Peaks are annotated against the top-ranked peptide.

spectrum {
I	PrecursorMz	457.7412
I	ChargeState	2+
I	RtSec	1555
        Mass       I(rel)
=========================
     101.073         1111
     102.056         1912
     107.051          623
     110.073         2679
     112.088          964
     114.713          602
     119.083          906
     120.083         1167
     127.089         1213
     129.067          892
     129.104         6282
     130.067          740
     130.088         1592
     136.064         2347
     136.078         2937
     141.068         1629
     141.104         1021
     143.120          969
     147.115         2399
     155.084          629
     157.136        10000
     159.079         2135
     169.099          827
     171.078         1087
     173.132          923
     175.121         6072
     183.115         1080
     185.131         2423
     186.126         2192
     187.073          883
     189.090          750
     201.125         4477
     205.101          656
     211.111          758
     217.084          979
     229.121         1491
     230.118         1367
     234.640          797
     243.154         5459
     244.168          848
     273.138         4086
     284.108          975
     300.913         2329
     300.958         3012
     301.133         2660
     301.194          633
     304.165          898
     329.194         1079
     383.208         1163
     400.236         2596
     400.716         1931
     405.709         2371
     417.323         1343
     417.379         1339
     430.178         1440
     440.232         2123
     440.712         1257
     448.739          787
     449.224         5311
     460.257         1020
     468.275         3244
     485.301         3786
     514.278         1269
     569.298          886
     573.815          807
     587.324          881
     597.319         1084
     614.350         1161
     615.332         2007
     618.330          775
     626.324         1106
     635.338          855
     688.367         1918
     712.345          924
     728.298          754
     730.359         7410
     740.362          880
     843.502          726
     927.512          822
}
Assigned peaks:
m/z 112.088: imm. R-17
m/z 157.136: a2
m/z 175.121: y1
m/z 185.131: b2
m/z 383.208: y4-17
m/z 400.236: y4
m/z 448.739: precursor-18^2+
m/z 514.278: y5
m/z 597.319: y6-18
m/z 615.332: y6
m/z 712.345: y7-18
m/z 730.359: y7
m/z 740.362: b8
Matches:
#1 AIDTNPGAR [0.85]
Elemental formula: C37H63N13O14 | Mass error: +6.7 ppm | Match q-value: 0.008

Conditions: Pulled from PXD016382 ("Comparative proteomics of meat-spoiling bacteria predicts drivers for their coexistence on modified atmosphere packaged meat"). Recorded for this sample: material: bacterial cells; medium: meat simulation medium; time: exponential growth phase. Enzyme: trypsin. Mass spectrometer Q Exactive HF-X, fragmentation HCD.